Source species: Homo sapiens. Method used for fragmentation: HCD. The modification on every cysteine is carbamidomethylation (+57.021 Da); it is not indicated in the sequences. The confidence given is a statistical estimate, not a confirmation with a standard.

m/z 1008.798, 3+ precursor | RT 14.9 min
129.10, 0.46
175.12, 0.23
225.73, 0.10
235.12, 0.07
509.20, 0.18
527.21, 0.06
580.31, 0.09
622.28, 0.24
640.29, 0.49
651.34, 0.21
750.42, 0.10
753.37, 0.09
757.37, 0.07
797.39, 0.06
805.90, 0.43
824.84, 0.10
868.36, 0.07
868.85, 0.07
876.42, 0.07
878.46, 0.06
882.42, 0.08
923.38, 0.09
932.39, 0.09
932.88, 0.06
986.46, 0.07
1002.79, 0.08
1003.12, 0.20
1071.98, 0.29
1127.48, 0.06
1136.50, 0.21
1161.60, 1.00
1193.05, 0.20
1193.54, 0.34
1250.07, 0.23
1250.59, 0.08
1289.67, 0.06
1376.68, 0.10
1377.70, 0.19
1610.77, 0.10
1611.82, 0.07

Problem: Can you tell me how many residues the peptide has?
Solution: The peptide has 26 residues.

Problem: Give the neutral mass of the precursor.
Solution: Take the m/z, subtract 1.00728, multiply what remains by 3, and you get 3023.372 Da.

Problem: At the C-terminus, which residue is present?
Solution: Arginine, symbol R.

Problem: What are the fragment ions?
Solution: 175.12: y1 +R, 580.31: y4 +LYE, 651.34: y5 +A, 750.42: y6 +V, 878.46: y7 +Q, 1161.60: y9 +PW, 1289.67: y10 +Q, 1376.68: y11 +S, 757.37: y12 2+ +H, 1610.77: y13 +P, 805.90: y13 2+, 1071.98: y18 2+, 1136.50: y19 2+ +E, 1193.05: y20 2+ +L, 527.21: b5, 640.29: b6 +L, 753.37: b7 +L, 882.42: b8 +E, 824.84: b15 2+, 868.36: b16 2+ +S, 932.39: b17 2+ +Q, 797.39: y13-NH3 2+, 1127.48: y19-H2O 2+, 509.20: b5-H2O, 622.28: b6-H2O, 923.38: b17-H2O 2+, 1002.79: precursor-H2O 3+, 1003.12: precursor-NH3 3+, 235.12: int PH, 1193.54: y20 2+ 13C

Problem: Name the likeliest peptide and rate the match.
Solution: [Gln->pyro-Glu]-QDGDKLLEGDECAPHSQPWQVALYER
Confidence: 99%